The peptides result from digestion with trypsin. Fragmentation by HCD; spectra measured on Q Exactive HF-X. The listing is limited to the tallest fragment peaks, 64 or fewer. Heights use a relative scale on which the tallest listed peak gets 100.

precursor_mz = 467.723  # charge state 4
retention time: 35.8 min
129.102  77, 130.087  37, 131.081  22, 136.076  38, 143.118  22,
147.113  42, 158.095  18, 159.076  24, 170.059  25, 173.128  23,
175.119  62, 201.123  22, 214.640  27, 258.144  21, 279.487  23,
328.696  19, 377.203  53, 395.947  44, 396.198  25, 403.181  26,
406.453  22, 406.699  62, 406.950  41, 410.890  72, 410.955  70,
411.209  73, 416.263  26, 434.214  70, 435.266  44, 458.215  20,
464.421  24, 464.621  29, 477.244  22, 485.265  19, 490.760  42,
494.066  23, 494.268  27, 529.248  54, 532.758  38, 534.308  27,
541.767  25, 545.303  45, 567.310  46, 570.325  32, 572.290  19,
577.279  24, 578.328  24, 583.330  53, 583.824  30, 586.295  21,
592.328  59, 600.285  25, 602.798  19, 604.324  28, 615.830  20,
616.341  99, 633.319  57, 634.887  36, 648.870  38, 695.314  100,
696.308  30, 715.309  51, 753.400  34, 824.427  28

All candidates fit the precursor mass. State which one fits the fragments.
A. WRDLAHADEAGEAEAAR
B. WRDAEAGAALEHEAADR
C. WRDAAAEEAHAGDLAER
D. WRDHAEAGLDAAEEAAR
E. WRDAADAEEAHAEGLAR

E, which is WRDAADAEEAHAEGLAR. Matched b and y ion counts: 2 for A, 4 for B, 4 for C, 2 for D and 14 for E.

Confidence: confident
Peaks accounted for: y1 (175.119); y4 (416.263); y5 (545.303); y6 (616.341); y7 (753.400); y7++ (377.203); y8 (824.427); y9++ (477.244); y10++ (541.767); y11++ (577.279); b3 (458.215); b4 (529.248); b5 (600.285); b6 (715.309); y1-NH3 (158.095); y10-H2O++ (532.758); a5 (572.290)